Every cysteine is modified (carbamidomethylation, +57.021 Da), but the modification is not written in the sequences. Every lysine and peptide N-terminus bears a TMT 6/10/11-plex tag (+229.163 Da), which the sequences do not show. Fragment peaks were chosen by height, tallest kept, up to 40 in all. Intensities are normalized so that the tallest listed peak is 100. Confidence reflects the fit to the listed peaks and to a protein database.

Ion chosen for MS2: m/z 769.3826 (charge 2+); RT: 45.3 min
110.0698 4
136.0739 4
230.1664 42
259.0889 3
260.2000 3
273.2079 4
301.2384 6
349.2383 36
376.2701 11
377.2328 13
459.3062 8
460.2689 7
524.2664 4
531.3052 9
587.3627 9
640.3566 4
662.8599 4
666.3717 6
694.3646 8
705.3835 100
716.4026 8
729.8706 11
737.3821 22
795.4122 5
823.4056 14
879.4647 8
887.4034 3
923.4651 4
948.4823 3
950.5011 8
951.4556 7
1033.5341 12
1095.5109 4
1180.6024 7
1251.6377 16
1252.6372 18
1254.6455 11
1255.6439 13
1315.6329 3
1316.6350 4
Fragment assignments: y1 +K at 376.2701; b1 +F at 377.2328; b2 +M(+15.99) at 524.2664; b5 +AYE at 887.4034; a1 at 349.2383; immonium Y at 136.0739
Possible sequences:
1) FM(+15.99)AYEQM(+15.99)K 98%
PTMs: oxidation on M2 and oxidation on M7
Theoretical neutral mass: 1536.7722 Da
Error: -14.0 ppm
From protein: Mitochondrial adenyl nucleotide antiporter SLC25A25 (Slc25a25, A2ASZ8)
Protein positions: 261-268
Taxon: Mus musculus

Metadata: The sample was sourced from Mus musculus. The proteins underwent trypsin digestion. Spectra were recorded on Orbitrap Exploris 240 using HCD fragmentation.